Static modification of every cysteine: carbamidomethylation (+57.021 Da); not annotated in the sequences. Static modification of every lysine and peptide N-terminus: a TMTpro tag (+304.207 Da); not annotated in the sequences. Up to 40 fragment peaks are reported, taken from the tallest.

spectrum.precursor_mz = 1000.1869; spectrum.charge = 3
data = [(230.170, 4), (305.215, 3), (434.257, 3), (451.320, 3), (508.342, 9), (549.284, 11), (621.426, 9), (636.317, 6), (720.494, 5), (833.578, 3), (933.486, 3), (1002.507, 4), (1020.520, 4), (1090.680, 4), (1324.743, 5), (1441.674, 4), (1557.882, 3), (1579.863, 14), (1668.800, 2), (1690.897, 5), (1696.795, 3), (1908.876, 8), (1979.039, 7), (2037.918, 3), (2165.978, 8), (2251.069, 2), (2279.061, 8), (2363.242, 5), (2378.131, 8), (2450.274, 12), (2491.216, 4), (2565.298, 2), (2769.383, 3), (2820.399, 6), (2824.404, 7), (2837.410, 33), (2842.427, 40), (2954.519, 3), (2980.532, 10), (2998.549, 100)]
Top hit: EDSPLSSPSSQPGTPDEQLVLGK, carrying a sodium ion in place of a proton (+21.982 Da) at an undetermined site
Match probability: 90%
Taxon: Rattus norvegicus
Assignments:
mz,ion
451.320,y1
508.342,y2
621.426,y3
720.494,y4
833.578,y5
1090.680,y7
1324.743,y9
1579.863,y12
1979.039,y16
2363.242,y20
2450.274,y21
2565.298,y22
434.257,b1
549.284,b2
636.317,b3
933.486,b6
1020.520,b7
1908.876,b16
2037.918,b17
2165.978,b18
2279.061,b19
2378.131,b20
2491.216,b21
1690.897,y13-NH3
1002.507,b7-H2O
2251.069,a19
2998.549,precursor
305.215,intact tag

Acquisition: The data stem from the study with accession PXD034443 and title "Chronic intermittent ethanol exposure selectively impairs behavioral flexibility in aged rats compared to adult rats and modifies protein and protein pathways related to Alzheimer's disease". Sample origin: Rattus norvegicus. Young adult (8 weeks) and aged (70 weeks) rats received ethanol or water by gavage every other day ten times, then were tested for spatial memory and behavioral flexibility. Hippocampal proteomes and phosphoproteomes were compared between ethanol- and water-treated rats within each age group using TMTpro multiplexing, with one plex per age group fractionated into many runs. Conditions of this sample: material: hippocampus; time: young adult (8 weeks old at start); tmt mix: ethanol gavage and water gavage rats; fraction: 16. Digest: trypsin. Spectra were acquired on Q Exactive HF.